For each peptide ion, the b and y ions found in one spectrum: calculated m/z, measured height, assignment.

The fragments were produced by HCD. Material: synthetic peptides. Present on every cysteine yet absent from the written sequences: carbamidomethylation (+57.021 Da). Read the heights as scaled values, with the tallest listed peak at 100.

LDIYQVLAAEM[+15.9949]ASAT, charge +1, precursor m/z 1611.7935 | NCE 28
[342.202,6] = b3
[496.207,5] = y5
[505.266,5] = b4
[625.250,4] = y6
[633.324,22] = b5
[696.287,8] = y7
[732.393,95] = b6
[767.324,17] = y8
[845.477,63] = b7
[880.408,30] = y9
[916.514,100] = b8
[979.477,5] = y10
[987.551,87] = b9
[1107.535,5] = y11
[1116.594,64] = b10
[1263.629,46] = b11
[1334.666,45] = b12
[1421.698,17] = b13
[1492.735,9] = b14

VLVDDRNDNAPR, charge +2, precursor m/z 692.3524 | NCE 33
[175.119,9] = y1
[213.160,25] = b2
[272.172,13] = y2
[312.228,2] = b3
[343.209,6] = y3
[421.715,61] = y7^2
[457.252,70] = y4
[479.228,100] = y8^2
[536.742,6] = y9^2
[572.279,3] = y5
[586.276,6] = y10^2
[642.818,5] = y11^2
[686.322,10] = y6
[698.383,4] = b6
[812.426,2] = b7
[927.453,46] = b8
[1041.496,7] = b9
[1112.533,15] = b10
[1209.586,3] = b11

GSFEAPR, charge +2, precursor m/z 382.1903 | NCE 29
[145.061,9] = b2
[175.119,19] = y1
[272.172,19] = y2
[310.164,7] = y5^2
[343.209,89] = y3
[472.251,100] = y4
[619.320,40] = y5

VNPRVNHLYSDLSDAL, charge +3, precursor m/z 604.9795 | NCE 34
[132.102,51] = y1
[203.139,17] = y2
[214.119,10] = b2
[409.225,35] = b7^2
[465.767,34] = b8^2
[467.272,5] = b4
[547.299,21] = b9^2
[566.341,2] = b5
[590.815,11] = b10^2
[648.328,100] = b11^2
[680.384,11] = b6
[704.870,11] = b12^2
[748.386,5] = b13^2
[800.410,2] = y14^2
[805.900,27] = b14^2
[817.443,23] = b7
[841.418,3] = b15^2
[930.527,16] = b8
[1093.590,6] = b9
[1295.649,2] = b11

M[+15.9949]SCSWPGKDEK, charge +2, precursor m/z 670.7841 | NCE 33
[147.113,16] = y1
[235.075,16] = b2
[276.155,21] = y2
[391.182,10] = y3
[395.105,18] = b3
[482.137,8] = b4
[519.277,2] = y4
[553.750,5] = y9^2
[576.299,8] = y5
[597.266,4] = y10^2
[668.217,3] = b5
[673.352,100] = y6
[859.431,13] = y7
[946.463,16] = y8
[1065.413,8] = b9
[1106.494,13] = y9
[1193.526,7] = y10

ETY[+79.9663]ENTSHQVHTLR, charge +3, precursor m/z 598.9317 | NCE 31
[175.119,36] = y1
[263.658,21] = y4^2
[389.251,40] = y3
[445.751,62] = y7^2
[489.267,78] = y8^2
[526.310,65] = y4
[539.791,63] = y9^2
[596.813,94] = y10^2
[625.378,52] = y5
[661.334,71] = y11^2
[753.437,66] = y6
[782.849,100] = y12^2
[833.373,9] = y13^2
[890.495,12] = y7
[977.528,10] = y8